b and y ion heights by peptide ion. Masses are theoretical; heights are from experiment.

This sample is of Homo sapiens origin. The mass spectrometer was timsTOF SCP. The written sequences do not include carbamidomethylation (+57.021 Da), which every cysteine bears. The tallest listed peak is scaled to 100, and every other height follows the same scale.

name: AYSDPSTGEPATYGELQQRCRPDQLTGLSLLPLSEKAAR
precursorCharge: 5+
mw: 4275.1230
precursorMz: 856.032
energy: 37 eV
mz_array: [235.108, 246.156, 322.140, 436.253, 437.167, 445.288, 492.795, 534.219, 574.331, 592.854, 661.363, 774.447, 871.500, 908.363, 984.584, 1113.107]
intensity_array: [46, 11, 12, 100, 23, 37, 40, 32, 15, 26, 25, 15, 19, 33, 21, 28]
label: ["b2", "y2", "b3", "y8++", "b4", "y4", "y9++", "b5", "y5", "y11++", "y6", "y7", "y8", "b9", "y9", "y20++"]

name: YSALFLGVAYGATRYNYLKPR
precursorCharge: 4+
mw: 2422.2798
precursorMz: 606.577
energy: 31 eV
mz_array: [251.103, 272.172, 322.140, 513.351, 605.838, 669.867, 676.414, 751.399, 752.398, 786.918, 790.457, 836.452, 851.466, 864.963, 921.505, 922.503]
intensity_array: [85, 78, 93, 9, 44, 100, 10, 94, 44, 85, 9, 65, 19, 40, 23, 83]
label: ["b2", "y2", "b3", "y4", "y9++", "y11++", "y5", "y12++", "b7", "y13++", "y6", "y14++", "b8", "y15++", "y16++", "b9"]

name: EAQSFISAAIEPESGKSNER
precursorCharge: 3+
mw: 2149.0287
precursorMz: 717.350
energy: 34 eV
mz_array: [329.146, 389.196, 416.178, 418.204, 502.244, 505.237, 563.246, 566.765, 623.307, 633.331, 658.826, 676.330, 690.353, 694.344, 737.860, 777.385, 794.402, 834.399, 867.936, 905.436, 906.428, 911.453, 1003.480, 1132.523, 1245.607]
intensity_array: [20, 64, 29, 49, 100, 17, 46, 45, 61, 59, 85, 46, 44, 85, 63, 29, 51, 14, 74, 51, 34, 25, 65, 6, 44]
label: ["b3", "y7++", "b4", "y3", "y9++", "y4", "b5", "y10++", "y11++", "y5", "y12++", "b6", "y6", "y13++", "y14++", "y7", "y15++", "b8", "y16++", "b9", "y8", "y17++", "y9", "y10", "y11"]

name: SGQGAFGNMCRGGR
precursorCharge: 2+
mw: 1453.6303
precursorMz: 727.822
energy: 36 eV
mz_array: [330.141, 401.178, 445.263, 548.246, 719.311, 736.334, 1182.526, 1280.526]
intensity_array: [100, 62, 36, 82, 81, 23, 49, 71]
label: ["b4", "b5", "y4", "b6", "b8", "y6", "y11", "b13"]

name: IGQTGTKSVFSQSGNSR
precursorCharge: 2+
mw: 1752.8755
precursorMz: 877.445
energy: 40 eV
mz_array: [299.171, 520.247, 648.306, 686.383, 735.338, 882.406, 981.475, 1068.507]
intensity_array: [100, 93, 83, 49, 35, 75, 68, 44]
label: ["b3", "y5", "y6", "b7", "y7", "y8", "y9", "y10"]

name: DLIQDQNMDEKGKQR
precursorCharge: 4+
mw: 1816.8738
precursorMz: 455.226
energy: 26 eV
mz_array: [229.118, 303.178, 308.698, 373.219, 430.733, 431.272, 488.294, 496.253, 553.275, 585.288, 616.389, 617.304, 674.817, 713.346, 738.847, 745.432, 860.458, 1702.854]
intensity_array: [19, 52, 100, 48, 82, 30, 83, 52, 30, 76, 28, 52, 54, 59, 50, 19, 8, 7]
label: ["b2", "y2", "y5++", "y6++", "y7++", "y3", "y4", "y8++", "y9++", "b5", "y5", "y10++", "y11++", "b6", "y12++", "y6", "y7", "y14"]

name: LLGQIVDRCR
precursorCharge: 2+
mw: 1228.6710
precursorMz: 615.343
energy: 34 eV
mz_array: [227.175, 335.150, 412.255, 491.251, 525.340, 606.278, 624.408, 705.346, 739.435, 895.536, 946.489, 1003.510, 1055.567]
intensity_array: [85, 70, 97, 100, 66, 31, 81, 76, 88, 39, 39, 57, 49]
label: ["b2", "y2", "b4", "y3", "b5", "y4", "b6", "y5", "b7", "b8", "y7", "y8", "b9"]

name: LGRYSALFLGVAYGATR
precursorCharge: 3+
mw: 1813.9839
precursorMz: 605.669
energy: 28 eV
mz_array: [319.666, 327.214, 347.204, 381.219, 404.225, 454.753, 490.277, 511.295, 539.806, 567.289, 577.309, 638.326, 648.346, 737.394, 761.430, 794.416, 907.500, 908.499, 1078.604]
intensity_array: [24, 24, 13, 49, 47, 100, 31, 34, 47, 25, 41, 54, 14, 22, 28, 62, 37, 43, 37]
label: ["y6++", "b3", "y3", "b7++", "y4", "b8++", "b4", "b9++", "b10++", "y5", "b5", "y6", "b6", "y7", "b7", "y8", "y9", "b8", "b10"]

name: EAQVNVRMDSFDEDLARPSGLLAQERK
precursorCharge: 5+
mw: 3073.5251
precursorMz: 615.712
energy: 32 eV
mz_array: [303.214, 316.180, 329.146, 372.722, 432.257, 560.315, 631.352, 663.386, 719.928, 744.436, 777.442, 841.963, 875.391, 899.476]
intensity_array: [99, 45, 32, 51, 18, 20, 100, 33, 25, 26, 34, 28, 25, 38]
label: ["y2", "y5++", "b3", "y6++", "y3", "y4", "y5", "y12++", "y13++", "y6", "y14++", "y15++", "b15++", "y16++"]

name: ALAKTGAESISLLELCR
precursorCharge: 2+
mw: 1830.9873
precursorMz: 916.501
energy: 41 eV
mz_array: [335.150, 384.261, 448.234, 485.308, 542.330, 577.276, 613.367, 690.360, 742.409, 803.444, 829.441, 890.476, 1003.560, 1029.557, 1090.593, 1347.694, 1448.741]
intensity_array: [62, 39, 28, 23, 52, 23, 100, 41, 27, 27, 46, 44, 34, 43, 73, 37, 45]
label: ["y2", "b4", "y3", "b5", "b6", "y4", "b7", "y5", "b8", "y6", "b9", "y7", "y8", "b11", "y9", "y12", "y13"]

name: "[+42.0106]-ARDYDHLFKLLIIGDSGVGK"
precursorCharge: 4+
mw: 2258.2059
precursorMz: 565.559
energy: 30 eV
mz_array: [204.134, 303.203, 332.140, 360.224, 366.698, 385.183, 400.670, 423.240, 447.256, 457.212, 530.746, 548.246, 562.283, 594.793, 619.305, 651.336, 663.273, 707.878, 732.389, 764.420, 800.332, 845.473, 856.491, 913.416, 958.557, 1060.485]
intensity_array: [44, 27, 59, 80, 31, 53, 65, 56, 20, 88, 39, 24, 13, 69, 100, 50, 48, 25, 43, 32, 47, 31, 7, 35, 24, 6]
label: ["y2", "y3", "b5++", "y4", "y8++", "b3", "b6++", "y9++", "y5", "b7++", "b8++", "b4", "y6", "b9++", "y7", "b10++", "b5", "b11++", "y8", "b12++", "b6", "y9", "y16++", "b7", "y10", "b8"]